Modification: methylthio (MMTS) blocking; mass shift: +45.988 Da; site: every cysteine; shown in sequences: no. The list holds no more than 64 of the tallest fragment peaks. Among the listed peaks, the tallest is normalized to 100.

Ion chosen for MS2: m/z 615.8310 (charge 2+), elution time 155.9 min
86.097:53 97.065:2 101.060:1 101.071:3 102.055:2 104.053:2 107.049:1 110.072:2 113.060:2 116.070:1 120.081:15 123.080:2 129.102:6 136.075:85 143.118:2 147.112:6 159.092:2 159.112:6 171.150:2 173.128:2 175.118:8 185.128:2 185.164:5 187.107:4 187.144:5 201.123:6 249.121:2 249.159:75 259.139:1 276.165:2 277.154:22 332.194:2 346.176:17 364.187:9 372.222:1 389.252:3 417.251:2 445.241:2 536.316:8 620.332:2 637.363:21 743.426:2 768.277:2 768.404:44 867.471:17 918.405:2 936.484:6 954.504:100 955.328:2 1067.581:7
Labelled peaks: 954.504 = y8; 136.075 = immonium Y; 249.159 = a2; 86.097 = immonium L/I; 768.404 = y6; 277.154 = b2; 637.363 = y5; 346.176 = b3-H2O; 867.471 = y7; 120.081 = immonium F; 364.187 = b3; 175.118 = y1; 536.316 = y4; 1067.581 = y9; 159.112 = int. SV-CO; 936.484 = y8-H2O; 201.123 = int. LS; 187.107 = int. SV; 389.252 = y3; 104.053 = immonium M; 276.165 = y2; 249.121 = int. TF; 173.128 = int. LS-CO; 445.241 = b4-H2O; 620.332 = y5-NH3; 259.139 = b2-H2O; 372.222 = y3-NH3
Best candidate: YLSVMTFLTR, secure
Modified residues: none
Theoretical neutral mass: 1229.6478 Da
Explained intensity: 90%
Bonds covered: 9 of 9
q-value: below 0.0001
Protein's organism: Saccharomyces cerevisiae

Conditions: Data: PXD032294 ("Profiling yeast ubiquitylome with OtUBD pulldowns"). Derived from Saccharomyces cerevisiae. The sample: material: whole cell lysate, affinity pulldown eluate; medium: YPD; time: mid-exponential phase. Digestion of the proteins employed trypsin. Instrument used: Q Exactive.